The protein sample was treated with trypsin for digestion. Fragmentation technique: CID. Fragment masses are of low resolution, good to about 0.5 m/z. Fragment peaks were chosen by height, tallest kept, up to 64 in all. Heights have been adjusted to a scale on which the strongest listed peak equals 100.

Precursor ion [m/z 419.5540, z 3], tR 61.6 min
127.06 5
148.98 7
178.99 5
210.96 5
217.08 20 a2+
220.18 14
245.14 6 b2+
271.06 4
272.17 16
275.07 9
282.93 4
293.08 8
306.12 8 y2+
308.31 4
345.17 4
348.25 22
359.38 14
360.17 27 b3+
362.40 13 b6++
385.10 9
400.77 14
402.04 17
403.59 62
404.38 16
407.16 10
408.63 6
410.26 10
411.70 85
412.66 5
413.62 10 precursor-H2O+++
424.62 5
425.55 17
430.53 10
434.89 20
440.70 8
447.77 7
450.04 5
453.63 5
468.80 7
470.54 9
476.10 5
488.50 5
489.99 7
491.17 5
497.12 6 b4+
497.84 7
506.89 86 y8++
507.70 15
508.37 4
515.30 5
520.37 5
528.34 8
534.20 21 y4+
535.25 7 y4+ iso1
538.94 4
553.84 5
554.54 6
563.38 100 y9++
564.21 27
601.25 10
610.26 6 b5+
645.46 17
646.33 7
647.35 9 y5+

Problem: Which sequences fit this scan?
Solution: MIDHLLDLMR
ID confidence: very strong, 98%

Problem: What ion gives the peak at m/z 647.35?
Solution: What appears at m/z 647.35 is y5+, namely the last 5 residues (LDLMR), charge 1+.

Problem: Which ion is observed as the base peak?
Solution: The peak at m/z 563.38 belongs to y9++, i.e. the last 9 residues (IDHLLDLMR), charge 2+.